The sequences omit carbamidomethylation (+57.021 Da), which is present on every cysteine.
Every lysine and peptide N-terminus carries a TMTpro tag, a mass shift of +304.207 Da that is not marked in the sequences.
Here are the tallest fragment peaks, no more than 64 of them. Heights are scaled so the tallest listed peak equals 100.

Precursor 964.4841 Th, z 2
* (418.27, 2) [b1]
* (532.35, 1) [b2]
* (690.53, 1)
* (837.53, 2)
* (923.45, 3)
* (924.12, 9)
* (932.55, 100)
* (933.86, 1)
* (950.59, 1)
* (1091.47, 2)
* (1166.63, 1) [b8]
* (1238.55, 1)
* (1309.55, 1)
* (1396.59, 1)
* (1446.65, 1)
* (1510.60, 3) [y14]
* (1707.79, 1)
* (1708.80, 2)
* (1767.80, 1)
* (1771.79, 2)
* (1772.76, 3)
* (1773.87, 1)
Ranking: {"LNSAFSNQM[Oxidation]NSPAAR": 0.90}
Modifications: oxidation on M9; Elemental formula: C74[13C]7H131N23[15N]2O27S; Mass error: -0.3 ppm; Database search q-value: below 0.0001; Protein's organism: Streptomyces formicae

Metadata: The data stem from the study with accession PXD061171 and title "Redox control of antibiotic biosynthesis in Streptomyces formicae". The sample was taken from Streptomyces formicae. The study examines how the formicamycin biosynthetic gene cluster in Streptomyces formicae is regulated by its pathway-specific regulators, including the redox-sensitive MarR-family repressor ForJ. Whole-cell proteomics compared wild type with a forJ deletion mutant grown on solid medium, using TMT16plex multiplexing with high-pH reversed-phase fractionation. The sample: material: whole-cell biomass; medium: SFM agar; time: 5 days growth. enzyme=trypsin. Fragmentation: CID; instrument: Orbitrap Eclipse. Fragment tolerance: 0.5 m/z.